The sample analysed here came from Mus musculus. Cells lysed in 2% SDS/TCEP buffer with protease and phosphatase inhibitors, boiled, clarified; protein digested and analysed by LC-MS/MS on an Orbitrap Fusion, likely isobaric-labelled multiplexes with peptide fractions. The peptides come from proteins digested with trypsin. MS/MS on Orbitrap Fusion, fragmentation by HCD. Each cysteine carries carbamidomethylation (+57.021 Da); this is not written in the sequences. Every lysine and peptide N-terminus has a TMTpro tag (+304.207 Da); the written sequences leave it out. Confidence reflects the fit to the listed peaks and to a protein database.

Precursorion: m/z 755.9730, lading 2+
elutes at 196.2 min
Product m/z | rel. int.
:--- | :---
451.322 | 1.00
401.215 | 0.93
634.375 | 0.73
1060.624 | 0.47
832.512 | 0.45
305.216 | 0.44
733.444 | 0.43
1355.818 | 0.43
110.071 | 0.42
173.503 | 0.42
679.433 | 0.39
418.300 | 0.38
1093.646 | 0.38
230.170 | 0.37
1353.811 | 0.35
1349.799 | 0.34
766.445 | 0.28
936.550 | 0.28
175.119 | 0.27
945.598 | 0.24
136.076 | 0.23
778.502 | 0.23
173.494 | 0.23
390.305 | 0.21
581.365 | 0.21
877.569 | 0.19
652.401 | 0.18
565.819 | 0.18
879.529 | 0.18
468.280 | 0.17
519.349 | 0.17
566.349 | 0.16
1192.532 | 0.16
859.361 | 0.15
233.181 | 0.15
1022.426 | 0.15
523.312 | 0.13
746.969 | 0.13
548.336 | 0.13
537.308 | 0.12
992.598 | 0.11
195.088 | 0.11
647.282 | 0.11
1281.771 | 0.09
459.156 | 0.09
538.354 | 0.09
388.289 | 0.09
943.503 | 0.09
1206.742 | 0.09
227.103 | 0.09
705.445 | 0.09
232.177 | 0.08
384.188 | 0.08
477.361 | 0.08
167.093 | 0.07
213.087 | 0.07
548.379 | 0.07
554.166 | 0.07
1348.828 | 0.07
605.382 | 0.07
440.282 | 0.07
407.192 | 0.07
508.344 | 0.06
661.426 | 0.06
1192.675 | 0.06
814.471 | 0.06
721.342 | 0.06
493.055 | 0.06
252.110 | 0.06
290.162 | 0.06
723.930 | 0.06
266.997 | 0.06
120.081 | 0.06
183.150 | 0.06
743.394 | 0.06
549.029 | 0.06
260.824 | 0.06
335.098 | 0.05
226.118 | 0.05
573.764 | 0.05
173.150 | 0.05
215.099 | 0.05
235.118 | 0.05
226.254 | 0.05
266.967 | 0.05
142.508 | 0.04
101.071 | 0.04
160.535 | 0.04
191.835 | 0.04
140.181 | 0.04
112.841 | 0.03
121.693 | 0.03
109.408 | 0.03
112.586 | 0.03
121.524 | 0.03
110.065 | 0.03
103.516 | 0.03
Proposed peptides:
1) ITDVVLDK (confidence 99%)
Modifications: only the fixed ones
Elemental formula: C56[13C]14H121N11[15N]4O20
Calculated mass: 1509.9263 Da
Error: +3.4 ppm
Explained intensity: 40%
Bonds covered: 7 of 7
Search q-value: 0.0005
Cleavage: one end was not made by the enzyme
Peaks accounted for: 451.32 (y1) | 634.38 (b3) | 1060.62 (b7) | 832.51 (b5) | 305.22 (whole tag) | 733.44 (b4) | 679.43 (y3) | 418.30 (b1) | 1093.65 (y7) | 945.60 (b6) | 778.50 (y4) | 390.31 (a1) | 877.57 (y5) | 519.35 (b2) | 566.35 (y2) | 746.97 (precursor-H2O^2) | 548.34 (y2-H2O) | 992.60 (y6) | 705.45 (a4) | 661.43 (y3-H2O)